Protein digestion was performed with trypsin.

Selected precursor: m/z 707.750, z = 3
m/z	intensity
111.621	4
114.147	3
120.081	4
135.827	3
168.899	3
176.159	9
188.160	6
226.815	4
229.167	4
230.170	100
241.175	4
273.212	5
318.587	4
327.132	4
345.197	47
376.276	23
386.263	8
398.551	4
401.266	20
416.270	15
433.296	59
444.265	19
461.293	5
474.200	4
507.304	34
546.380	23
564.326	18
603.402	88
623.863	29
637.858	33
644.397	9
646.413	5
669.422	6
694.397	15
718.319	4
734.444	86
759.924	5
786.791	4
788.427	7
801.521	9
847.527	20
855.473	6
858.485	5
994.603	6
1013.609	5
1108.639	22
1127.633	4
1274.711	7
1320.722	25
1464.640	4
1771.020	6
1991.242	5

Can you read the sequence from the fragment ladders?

With m/z 707.750 and charge 3+, the precursor has a neutral mass of 2120.228 Da.

y series, reading in from the C-terminus, initial value water plus a proton (19.018):
y1 376.276: +357.258 = K(+229.16)
y2 433.296: +57.020 = G
y3 546.380: +113.084 = L/I
y4 603.402: +57.022 = G
y5 734.444: +131.042 = M
y6 847.527: +113.083 = L/I
y7 994.603: +147.076 = F
y8 1108.639: +114.036 = N
y10 1320.722: +212.083 = possibly D + P (order not shown)
Remainder from the last y ion to MH+: 800.51 = a gap that this step does not resolve

b series, N-terminal end first, starting from the mass of a proton (1.007):
b1 345.197: +344.190 = D with the terminal +229.16
b2 444.265: +99.068 = V
b3 801.521: +357.256 = K(+229.16)
b5 1013.609: +212.088 = possibly D + P (order not shown)
b6 1127.633: +114.024 = N
b7 1274.711: +147.078 = F

Sequence with mass gaps: [TMT6plex]-DVK[TMT6plex]<gap 212.088>NFLMGLGK[TMT6plex]. L = Leu or Ile.

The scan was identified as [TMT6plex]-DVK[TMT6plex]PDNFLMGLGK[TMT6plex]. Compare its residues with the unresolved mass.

- PD: calculated 212.080, observed 212.088
The peptide's calculated mass is 2120.227 Da.

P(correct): 99%
Fragment assignments: 376.276 = y1 +K[TMT6plex], 433.296 = y2 +G, 546.380 = y3 +L, 603.402 = y4 +G, 734.444 = y5 +M, 847.527 = y6 +L, 994.603 = y7 +F, 1108.639 = y8 +N, 1320.722 = y10 +PD, 345.197 = b1 +[TMT6plex]-D, 444.265 = b2 +V, 801.521 = b3 +K[TMT6plex], 401.266 = b3(2+), 1013.609 = b5 +PD, 507.304 = b5(2+), 1127.633 = b6 +N, 564.326 = b6(2+), 1274.711 = b7 +F, 637.858 = b7(2+), 694.397 = b8(2+) +L, 759.924 = b9(2+) +M, 788.427 = b10(2+) +G, 416.270 = a2, 327.132 = PDN internal, 474.200 = PDNF internal, 718.319 = PDNFLM internal, 120.081 = imm(F), 230.170 = intact tag